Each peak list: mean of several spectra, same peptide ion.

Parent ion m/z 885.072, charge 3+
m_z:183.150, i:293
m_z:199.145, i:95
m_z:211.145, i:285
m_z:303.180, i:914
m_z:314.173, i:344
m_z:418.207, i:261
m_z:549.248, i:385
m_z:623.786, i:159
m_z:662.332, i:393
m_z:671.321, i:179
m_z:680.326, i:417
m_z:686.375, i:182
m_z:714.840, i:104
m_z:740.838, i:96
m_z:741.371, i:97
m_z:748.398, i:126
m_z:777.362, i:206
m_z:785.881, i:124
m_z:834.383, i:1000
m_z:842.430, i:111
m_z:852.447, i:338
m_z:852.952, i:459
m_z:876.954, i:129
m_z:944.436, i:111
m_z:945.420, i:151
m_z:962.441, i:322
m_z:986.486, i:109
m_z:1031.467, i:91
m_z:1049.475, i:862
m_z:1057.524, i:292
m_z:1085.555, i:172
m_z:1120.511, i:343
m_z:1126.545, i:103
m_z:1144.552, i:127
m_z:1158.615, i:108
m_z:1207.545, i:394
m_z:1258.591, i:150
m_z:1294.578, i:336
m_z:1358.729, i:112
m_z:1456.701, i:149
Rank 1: LPPASSSTTSGASNTSSASQGDIMDQR (prob. 99%)
Modifications: none
Formula: C104H173N33O46S
Monoisotopic mass: 2652.1933 Da
Matched intensity: 68%
Bonds covered: 17 of 26
Order taken from the database: L1-P2, P3-T9, S10-G11, Q26-R27
Identified fragments:
m_z:183.150, i:293, annotation:a2
m_z:199.145, i:95, annotation:?
m_z:211.145, i:285, annotation:b2
m_z:303.180, i:914, annotation:y2
m_z:314.173, i:344, annotation:?
m_z:418.207, i:261, annotation:y3
m_z:549.248, i:385, annotation:y4
m_z:623.786, i:159, annotation:?
m_z:662.332, i:393, annotation:y5
m_z:671.321, i:179, annotation:?
m_z:680.326, i:417, annotation:?
m_z:686.375, i:182, annotation:?
m_z:714.840, i:104, annotation:?
m_z:740.838, i:96, annotation:?
m_z:741.371, i:97, annotation:?
m_z:748.398, i:126, annotation:?
m_z:777.362, i:206, annotation:y6
m_z:785.881, i:124, annotation:?
m_z:834.383, i:1000, annotation:y7
m_z:842.430, i:111, annotation:b9
m_z:852.447, i:338, annotation:?
m_z:852.952, i:459, annotation:?
m_z:876.954, i:129, annotation:?
m_z:944.436, i:111, annotation:y8-18
m_z:945.420, i:151, annotation:y8-17
m_z:962.441, i:322, annotation:y8
m_z:986.486, i:109, annotation:b11
m_z:1031.467, i:91, annotation:y9-18
m_z:1049.475, i:862, annotation:y9
m_z:1057.524, i:292, annotation:b12
m_z:1085.555, i:172, annotation:?
m_z:1120.511, i:343, annotation:y10
m_z:1126.545, i:103, annotation:b13-18
m_z:1144.552, i:127, annotation:b13
m_z:1158.615, i:108, annotation:?
m_z:1207.545, i:394, annotation:y11
m_z:1258.591, i:150, annotation:b14
m_z:1294.578, i:336, annotation:y12
m_z:1358.729, i:112, annotation:?
m_z:1456.701, i:149, annotation:?

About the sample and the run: Biological source: Escherichia coli. The spectra were recorded with HCD fragmentation.